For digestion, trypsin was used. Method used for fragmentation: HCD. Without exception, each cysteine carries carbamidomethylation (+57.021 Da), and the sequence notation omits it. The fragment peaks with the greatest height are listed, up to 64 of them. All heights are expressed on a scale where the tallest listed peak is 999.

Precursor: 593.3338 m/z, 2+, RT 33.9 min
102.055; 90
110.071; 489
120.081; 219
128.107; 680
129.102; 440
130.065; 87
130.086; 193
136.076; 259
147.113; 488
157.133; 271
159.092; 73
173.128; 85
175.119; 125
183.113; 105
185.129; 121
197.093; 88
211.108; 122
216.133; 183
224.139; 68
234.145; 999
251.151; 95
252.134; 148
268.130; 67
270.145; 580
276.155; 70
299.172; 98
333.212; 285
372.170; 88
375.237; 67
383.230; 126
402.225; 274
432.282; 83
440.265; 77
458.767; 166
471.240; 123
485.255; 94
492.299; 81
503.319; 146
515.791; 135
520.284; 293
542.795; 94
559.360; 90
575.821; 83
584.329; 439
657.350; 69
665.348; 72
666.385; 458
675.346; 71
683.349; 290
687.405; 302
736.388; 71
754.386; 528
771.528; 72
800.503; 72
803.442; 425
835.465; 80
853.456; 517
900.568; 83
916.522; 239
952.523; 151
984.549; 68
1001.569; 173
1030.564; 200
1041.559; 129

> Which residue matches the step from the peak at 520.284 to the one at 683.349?
The distance between the peaks is 163.065, which fits the residue mass of tyrosine (Y), 163.063.

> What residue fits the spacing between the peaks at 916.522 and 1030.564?
The gap comes to 114.042. The residue that fits is asparagine (N), residue mass 114.043.

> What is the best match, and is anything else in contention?
[+42.0106]-LNLHYAVVSK
Estimated probability: 99%

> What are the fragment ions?
y2 = 234.145, a1 = 128.107, b2 = 270.145, b6 = 754.386, b7 = 853.456, imm(H) = 110.071, y1 = 147.113, y6 = 666.385, y1-H2O = 129.102, parent-H2O^2 = 584.329, y7 = 803.442, b4 = 520.284, b5 = 683.349, y3 = 333.212, y7^2 = 402.225, imm(Y) = 136.076, y8 = 916.522, y9 = 1030.564, y1-NH3 = 130.086, y2-H2O = 216.133, y8^2 = 458.767, b8 = 952.523, b2-H2O = 252.134, y5 = 503.319, y9^2 = 515.791, b3 = 383.230, internal-LH = 251.151, internal-HYA = 372.170, y4 = 432.282, b5-H2O = 665.348, b6-H2O = 736.388

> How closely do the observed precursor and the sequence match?
The calculated m/z comes out at 593.3350, for an error of -1.9 ppm.

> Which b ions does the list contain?
b2, b3, b4, b5, b6, b7 and b8.